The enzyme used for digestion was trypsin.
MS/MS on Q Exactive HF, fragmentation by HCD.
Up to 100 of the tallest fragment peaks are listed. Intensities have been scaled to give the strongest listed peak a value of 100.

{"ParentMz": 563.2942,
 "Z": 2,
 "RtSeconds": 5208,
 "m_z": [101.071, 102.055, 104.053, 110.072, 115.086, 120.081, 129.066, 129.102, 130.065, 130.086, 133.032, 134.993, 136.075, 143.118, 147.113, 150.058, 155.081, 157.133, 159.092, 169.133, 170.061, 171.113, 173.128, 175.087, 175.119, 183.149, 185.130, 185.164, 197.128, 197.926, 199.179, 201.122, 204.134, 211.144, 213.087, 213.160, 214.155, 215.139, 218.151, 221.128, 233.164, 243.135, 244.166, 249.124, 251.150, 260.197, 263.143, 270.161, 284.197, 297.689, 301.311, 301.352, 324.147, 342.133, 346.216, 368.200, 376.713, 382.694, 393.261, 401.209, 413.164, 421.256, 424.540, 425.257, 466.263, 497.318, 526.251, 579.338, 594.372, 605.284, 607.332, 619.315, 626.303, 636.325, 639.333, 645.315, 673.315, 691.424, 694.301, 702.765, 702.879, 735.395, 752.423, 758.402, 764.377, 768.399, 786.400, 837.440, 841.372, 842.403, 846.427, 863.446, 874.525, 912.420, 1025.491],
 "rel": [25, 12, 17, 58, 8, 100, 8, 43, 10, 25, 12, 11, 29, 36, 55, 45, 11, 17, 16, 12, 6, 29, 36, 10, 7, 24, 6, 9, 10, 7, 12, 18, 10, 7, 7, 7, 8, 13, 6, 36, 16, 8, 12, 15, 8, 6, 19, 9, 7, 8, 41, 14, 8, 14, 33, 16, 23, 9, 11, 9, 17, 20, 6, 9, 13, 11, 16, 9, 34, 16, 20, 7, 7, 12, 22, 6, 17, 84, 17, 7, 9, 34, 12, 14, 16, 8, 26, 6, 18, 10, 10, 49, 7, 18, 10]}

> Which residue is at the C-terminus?
Methionine, M.

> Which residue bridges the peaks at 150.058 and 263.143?
The residue mass of leucine or isoleucine (L/I) is 113.084, which matches the gap of 113.085.

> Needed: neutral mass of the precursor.
1124.574 Da, i.e. (m/z − 1.00728) × 2.

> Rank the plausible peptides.
VALHWQQLM [high]

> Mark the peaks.
imm Q 101.071, imm M 104.053, imm H 110.072, a2 143.118, y1 150.058, imm W 159.092, b2 171.113, y2 263.143, b3 284.197, b6++ 368.200, a4 393.261, b4 421.256, a5 579.338, b5 607.332, b6 735.395, y6 842.403, b7-NH3 846.427, b7 863.446

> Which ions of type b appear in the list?
b2, b3, b4, b5, b6 and b7.

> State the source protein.
Kalirin (Kalrn, A2CG49), residues 957 to 965.

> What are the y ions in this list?
y1, y2 and y6.

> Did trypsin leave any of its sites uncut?
Zero missed sites.